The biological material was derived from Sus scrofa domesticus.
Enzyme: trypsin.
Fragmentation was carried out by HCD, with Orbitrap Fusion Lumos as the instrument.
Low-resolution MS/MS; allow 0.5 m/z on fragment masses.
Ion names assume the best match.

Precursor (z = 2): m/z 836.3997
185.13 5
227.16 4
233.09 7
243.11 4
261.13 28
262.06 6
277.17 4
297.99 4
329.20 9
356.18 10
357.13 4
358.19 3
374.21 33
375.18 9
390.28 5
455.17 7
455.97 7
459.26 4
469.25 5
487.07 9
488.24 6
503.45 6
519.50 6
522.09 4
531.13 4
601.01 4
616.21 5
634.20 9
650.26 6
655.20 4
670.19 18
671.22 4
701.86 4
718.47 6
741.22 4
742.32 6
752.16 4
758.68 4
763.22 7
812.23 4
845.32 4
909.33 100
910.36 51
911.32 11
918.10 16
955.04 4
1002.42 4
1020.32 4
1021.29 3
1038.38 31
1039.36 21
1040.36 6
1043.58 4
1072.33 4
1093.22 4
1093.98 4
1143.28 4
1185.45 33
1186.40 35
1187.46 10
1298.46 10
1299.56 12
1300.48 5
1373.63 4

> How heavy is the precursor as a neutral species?
The calculation (m/z − 1.00728) × 2 returns 1670.785 Da.

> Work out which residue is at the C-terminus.
The residue is arginine (R).

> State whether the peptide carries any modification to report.
Yes. Mods: a heavy SILAC label on R15.

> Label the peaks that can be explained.
185.13 = y1 +R(+10) | 329.20 = y3 +SG | 670.19 = y6 +PED | 741.22 = y7 +A | 812.23 = y8 +A | 909.33 = y9 +P | 455.17 = y9 2+ | 1038.38 = y10 +E | 1185.45 = y11 +F | 1298.46 = y12 +L | 261.13 = b2 +EM | 374.21 = b3 +L | 487.07 = b4 +L | 634.20 = b5 +F | 763.22 = b6 +E | 1002.42 = b9 +PAA | 1020.32 = y10-H2O | 243.11 = b2-H2O | 356.18 = b3-H2O | 469.25 = b4-H2O | 616.21 = b5-H2O | 233.09 = a2 | 459.26 = a4 | 375.18 = b3 M+1 | 671.22 = y6 M+1 | 910.36 = y9 M+1 | 1039.36 = y10 M+1

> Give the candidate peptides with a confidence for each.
{"EMLLFEPAAPEDSGR(+10)": "99%"}

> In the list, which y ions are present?
y1, y3, y6, y7, y8, y9, y10, y11 and y12.

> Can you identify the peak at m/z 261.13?
m/z 261.13: b2, the first 2 residues (EM), charge 1+.

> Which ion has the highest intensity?
m/z 909.33 represents y9, namely the last 9 residues (PAAPEDSGR), charge 1+.

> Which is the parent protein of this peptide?
Basement membrane-specific heparan sulfate proteoglycan core protein (A0A481BCW8), residues 3360 to 3374; number of other genes with the same peptide: 12.